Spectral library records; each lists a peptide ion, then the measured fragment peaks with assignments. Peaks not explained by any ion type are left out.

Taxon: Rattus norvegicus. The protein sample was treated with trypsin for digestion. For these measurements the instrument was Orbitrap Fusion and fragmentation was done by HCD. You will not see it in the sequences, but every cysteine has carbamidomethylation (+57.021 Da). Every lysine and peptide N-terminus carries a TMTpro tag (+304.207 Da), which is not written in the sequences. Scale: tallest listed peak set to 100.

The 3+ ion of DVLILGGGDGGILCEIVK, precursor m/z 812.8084
143.118 : 2.7 "internal LG-CO"
171.113 : 3.7 "internal LG"
172.072 : 3.5 "internal GGG"
227.176 : 2.6 "internal LI"
228.135 : 5.8 "internal LGG"
230.078 : 9.0 "internal GGD"
262.086 : 7.0 "internal CE-CO"
274.123 : 10.1 "internal LC"
285.156 : 2.9 "internal LGGG"
287.099 : 17.8 "internal GGGD"
290.081 : 20.4 "internal CE"
305.215 : 8.7 "intact tag"
403.165 : 16.3 "internal LCE"
420.242 : 27.8 "b1"
451.321 : 74.9 "y1"
491.316 : 4.1 "a2"
519.311 : 36.6 "b2"
550.390 : 65.0 "y2"
604.401 : 7.0 "a3"
632.395 : 87.2 "b3"
663.474 : 21.6 "y3"
717.484 : 9.6 "a4"
745.479 : 100.0 "b4"
774.505 : 3.2 "y4-H2O"
792.517 : 11.4 "y4"
858.563 : 47.2 "b5"
915.585 : 12.7 "b6"
952.548 : 8.8 "y5"
972.608 : 6.0 "b7"
1029.629 : 2.7 "b8"
1065.633 : 5.6 "y6"
1144.656 : 4.6 "b9"
1201.676 : 3.5 "b10"
1258.698 : 16.5 "b11"
Est. probability: 0.99

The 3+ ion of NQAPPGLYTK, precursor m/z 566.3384
136.076 : 35.5 "immonium Y"
155.082 : 23.9 "internal PG"
167.118 : 2.9 "internal PP-CO"
195.113 : 7.1 "internal PP"
252.135 : 35.0 "internal PPG"
268.166 : 13.8 "internal PGL"
305.215 : 22.3 "intact tag"
365.219 : 11.8 "internal PPGL"
391.263 : 3.5 "a1"
419.258 : 46.6 "b1"
431.229 : 2.8 "internal PGLY"
451.321 : 69.2 "y1"
491.800 : 3.5 "y6^2"
519.322 : 20.5 "a2"
528.283 : 3.0 "internal PPGLY"
540.327 : 6.6 "y7^2"
547.317 : 100.0 "b2"
552.369 : 48.4 "y2"
590.360 : 26.3 "a3"
601.328 : 3.5 "b3-NH3"
618.354 : 87.9 "b3"
697.420 : 2.8 "y3-H2O"
715.433 : 25.8 "y3"
828.514 : 3.5 "y4"
869.480 : 7.8 "b6"
885.537 : 6.5 "y5"
982.592 : 8.1 "y6"
Est. probability: 0.99

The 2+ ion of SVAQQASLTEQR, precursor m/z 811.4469
158.093 : 13.2 "y1-NH3"
175.119 : 54.9 "y1"
200.104 : 10.0 "internal AQ"
231.098 : 3.6 "internal TE"
286.152 : 20.9 "y2-NH3"
299.172 : 4.1 "internal VAQ"
303.178 : 100.0 "y2"
305.215 : 11.8 "intact tag"
328.162 : 4.9 "internal AQQ"
364.252 : 10.3 "a1"
392.247 : 52.4 "b1"
399.199 : 4.2 "internal AQQA"
432.220 : 5.0 "y3"
463.321 : 14.0 "a2"
473.306 : 8.2 "b2-H2O"
491.316 : 36.4 "b2"
516.242 : 3.9 "y4-NH3"
533.269 : 15.6 "y4"
562.353 : 36.5 "b3"
646.352 : 11.4 "y5"
690.413 : 25.5 "b4"
733.385 : 16.0 "y6"
802.442 : 4.3 "parent-H2O^2"
804.422 : 22.9 "y7"
818.471 : 19.0 "b5"
889.505 : 13.3 "b6"
915.457 : 4.3 "y8-NH3"
932.481 : 12.4 "y8"
958.527 : 3.4 "b7-H2O"
976.539 : 10.7 "b7"
1060.540 : 11.1 "y9"
1131.577 : 27.0 "y10"
1230.641 : 13.6 "y11"
Est. probability: 0.99

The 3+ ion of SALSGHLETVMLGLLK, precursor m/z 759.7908
305.215 : 29.5 "intact tag"
429.245 : 73.1 "b6^2"
451.321 : 100.0 "y1"
463.285 : 9.4 "b2"
485.787 : 23.6 "b7^2"
550.308 : 36.6 "b8^2"
564.406 : 21.3 "y2"
576.369 : 13.5 "b3"
591.827 : 65.0 "b9-H2O^2"
600.832 : 17.7 "b9^2"
641.362 : 10.6 "b10-H2O^2"
663.401 : 13.1 "b4"
702.412 : 9.2 "b5-H2O"
720.422 : 62.5 "b5"
734.511 : 19.7 "y4"
857.483 : 13.3 "b6"
Est. probability: 0.99